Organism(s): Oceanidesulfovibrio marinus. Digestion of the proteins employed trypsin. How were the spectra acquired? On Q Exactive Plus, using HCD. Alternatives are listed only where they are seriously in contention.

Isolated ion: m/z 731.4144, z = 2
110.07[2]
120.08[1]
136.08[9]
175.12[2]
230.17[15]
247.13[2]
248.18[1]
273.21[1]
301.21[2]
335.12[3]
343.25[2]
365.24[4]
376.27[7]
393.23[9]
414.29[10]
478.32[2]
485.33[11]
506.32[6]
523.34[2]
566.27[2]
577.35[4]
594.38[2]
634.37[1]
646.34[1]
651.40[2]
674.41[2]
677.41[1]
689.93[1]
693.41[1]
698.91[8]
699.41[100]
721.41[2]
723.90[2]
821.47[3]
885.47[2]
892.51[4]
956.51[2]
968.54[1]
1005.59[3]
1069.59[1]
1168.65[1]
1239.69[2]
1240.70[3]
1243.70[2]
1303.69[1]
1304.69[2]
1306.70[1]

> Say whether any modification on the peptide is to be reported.
Yes. What should be reported: a TMT 6/10/11-plex tag on the N-terminus, oxidation on M6 and a TMT 6/10/11-plex tag on K9.

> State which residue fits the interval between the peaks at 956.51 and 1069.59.
The gap comes to 113.08. The residue that fits is leucine or isoleucine (L/I), residue mass 113.08.

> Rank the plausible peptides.
(tmt)-YIAGSM(ox)AFK(tmt) (0.99)

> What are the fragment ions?
parent-CH4SO²⁺ at 699.41 | intact tag at 230.17 | b1 at 393.23 | imm. Y at 136.08 | y1 at 376.27 | b2 at 506.32 | b3 at 577.35 | a1 at 365.24 | y7-CH4SO at 892.51 | y6-CH4SO at 821.47 | y8-CH4SO at 1005.59 | a2 at 478.32 | y7 at 956.51 | y2 at 523.34 | y3 at 594.38 | y6 at 885.47 | b5 at 721.41 | b4 at 634.37 | y8 at 1069.59 | y4-CH4SO at 677.41 | imm. F at 120.08 | a5 at 693.41

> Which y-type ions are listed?
y1, y2, y3, y6, y7 and y8.

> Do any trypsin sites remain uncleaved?
No site was missed.

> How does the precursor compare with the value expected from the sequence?
Theoretical m/z 731.4124; mass error +2.7 ppm.